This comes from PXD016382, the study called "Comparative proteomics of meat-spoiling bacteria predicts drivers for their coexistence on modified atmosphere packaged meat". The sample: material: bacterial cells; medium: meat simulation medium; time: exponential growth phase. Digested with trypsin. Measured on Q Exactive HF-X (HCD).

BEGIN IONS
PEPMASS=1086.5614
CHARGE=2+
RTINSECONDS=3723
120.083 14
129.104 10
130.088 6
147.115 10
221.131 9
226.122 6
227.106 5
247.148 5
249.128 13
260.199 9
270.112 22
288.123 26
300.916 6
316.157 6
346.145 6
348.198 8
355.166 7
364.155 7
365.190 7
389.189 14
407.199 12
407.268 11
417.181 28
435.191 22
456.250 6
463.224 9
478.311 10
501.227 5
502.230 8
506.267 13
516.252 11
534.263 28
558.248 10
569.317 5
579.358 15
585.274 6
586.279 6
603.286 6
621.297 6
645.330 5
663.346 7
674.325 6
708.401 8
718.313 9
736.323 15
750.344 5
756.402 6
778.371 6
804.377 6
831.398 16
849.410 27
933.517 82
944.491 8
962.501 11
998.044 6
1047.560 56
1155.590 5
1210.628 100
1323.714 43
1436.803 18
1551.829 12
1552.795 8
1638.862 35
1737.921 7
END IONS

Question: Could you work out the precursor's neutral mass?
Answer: Mass (neutral) 2171.108 Da, computed as (m/z − 1.00728) × 2.

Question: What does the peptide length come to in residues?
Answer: Residues: 19.

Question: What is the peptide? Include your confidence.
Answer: ADTFVSDLIYNPQETAFLK
Match confidence: 99%

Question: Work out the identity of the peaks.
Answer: 147.115 -> y1, 260.199 -> y2, 407.268 -> y3, 478.311 -> y4, 579.358 -> y5, 708.401 -> y6, 933.517 -> y8, 1047.560 -> y9, 1210.628 -> y10, 1323.714 -> y11, 1436.803 -> y12, 1551.829 -> y13, 1638.862 -> y14, 1737.921 -> y15, 288.123 -> b3, 435.191 -> b4, 534.263 -> b5, 621.297 -> b6, 736.323 -> b7, 849.410 -> b8, 962.501 -> b9, 129.104 -> y1-H2O, 130.088 -> y1-NH3, 270.112 -> b3-H2O, 417.181 -> b4-H2O, 516.252 -> b5-H2O, 603.286 -> b6-H2O, 718.313 -> b7-H2O, 831.398 -> b8-H2O, 944.491 -> b9-H2O, 407.199 -> a4, 506.267 -> a5, 221.131 -> internal-TF-CO, 226.122 -> internal-PQ, 247.148 -> internal-FV, 249.128 -> internal-TF, 316.157 -> internal-SDL, 346.145 -> internal-DTF-H2O, 348.198 -> internal-TFV, 355.166 -> internal-PQE, 364.155 -> internal-DTF, 463.224 -> internal-DTFV, 674.325 -> internal-PQETAF, 120.083 -> imm(F)

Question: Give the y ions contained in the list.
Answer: y1, y2, y3, y4, y5, y6, y8, y9, y10, y11, y12, y13, y14 and y15.

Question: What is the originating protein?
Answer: Shikimate dehydrogenase (NADP(+)) (aroE, A0A1D2LAQ0, Brochothrix thermosphacta), residues 208 to 226.

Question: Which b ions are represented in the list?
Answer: b3, b4, b5, b6, b7, b8 and b9.